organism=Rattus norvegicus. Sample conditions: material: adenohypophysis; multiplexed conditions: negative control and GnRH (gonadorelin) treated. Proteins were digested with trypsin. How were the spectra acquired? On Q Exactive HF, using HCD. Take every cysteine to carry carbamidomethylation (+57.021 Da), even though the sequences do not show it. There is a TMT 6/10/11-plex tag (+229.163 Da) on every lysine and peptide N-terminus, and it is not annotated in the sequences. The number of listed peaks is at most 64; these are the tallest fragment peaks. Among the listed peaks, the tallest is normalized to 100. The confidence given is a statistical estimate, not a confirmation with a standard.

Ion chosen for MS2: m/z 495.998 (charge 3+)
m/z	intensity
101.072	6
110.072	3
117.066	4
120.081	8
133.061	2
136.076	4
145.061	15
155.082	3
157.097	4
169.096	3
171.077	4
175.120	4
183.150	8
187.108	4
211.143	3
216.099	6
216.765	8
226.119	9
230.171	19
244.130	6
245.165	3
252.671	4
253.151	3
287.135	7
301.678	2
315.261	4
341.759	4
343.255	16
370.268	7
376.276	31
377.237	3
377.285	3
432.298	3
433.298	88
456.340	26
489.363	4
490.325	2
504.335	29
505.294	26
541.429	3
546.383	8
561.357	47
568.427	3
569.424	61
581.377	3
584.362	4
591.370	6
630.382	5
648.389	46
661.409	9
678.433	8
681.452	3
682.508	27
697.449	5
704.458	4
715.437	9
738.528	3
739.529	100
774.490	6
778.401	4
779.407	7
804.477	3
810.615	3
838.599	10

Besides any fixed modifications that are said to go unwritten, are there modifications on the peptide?
No, nothing to report.

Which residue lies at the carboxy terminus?
Lysine, symbol K.

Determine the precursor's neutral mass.
Neutral mass = 3 × (m/z − 1.00728) = 1484.972 Da.

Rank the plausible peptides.
LLLIGVSGAGK - 0.99

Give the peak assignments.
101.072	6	unassigned
110.072	3	unassigned
117.066	4	int SG-CO
120.081	8	unassigned
133.061	2	unassigned
136.076	4	unassigned
145.061	15	int SG
155.082	3	unassigned
157.097	4	int GV
169.096	3	int VS-H2O
171.077	4	unassigned
175.120	4	unassigned
183.150	8	unassigned
187.108	4	int VS
211.143	3	unassigned
216.099	6	int SGA
216.765	8	unassigned
226.119	9	int GVS-H2O
230.171	19	cleaved tag
244.130	6	int GVS
245.165	3	unassigned
252.671	4	y3^2
253.151	3	unassigned
287.135	7	unassigned
301.678	2	unassigned
315.261	4	a1
341.759	4	unassigned
343.255	16	b1
370.268	7	unassigned
376.276	31	y1
377.237	3	unassigned
377.285	3	unassigned
432.298	3	unassigned
433.298	88	y2
456.340	26	b2
489.363	4	unassigned
490.325	2	precursor-NH3^3
504.335	29	y3
505.294	26	unassigned
541.429	3	a3
546.383	8	unassigned
561.357	47	y4
568.427	3	unassigned
569.424	61	b3
581.377	3	unassigned
584.362	4	unassigned
591.370	6	unassigned
630.382	5	y5-H2O
648.389	46	y5
661.409	9	unassigned
678.433	8	unassigned
681.452	3	unassigned
682.508	27	b4
697.449	5	unassigned
704.458	4	unassigned
715.437	9	unassigned
738.528	3	unassigned
739.529	100	b5
774.490	6	unassigned
778.401	4	unassigned
779.407	7	unassigned
804.477	3	y7
810.615	3	unassigned
838.599	10	b6

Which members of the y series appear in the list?
y1, y2, y3, y4, y5 and y7.

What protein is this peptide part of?
Cytoplasmic dynein 1 heavy chain 1 (Dync1h1, P38650), residues 2931 to 2941 (other genes whose proteins hold it: 1).

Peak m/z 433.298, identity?
The ion at m/z 433.298 is y2, corresponding to the last 2 residues (GK), charge 1+.

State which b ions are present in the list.
b1, b2, b3, b4, b5 and b6.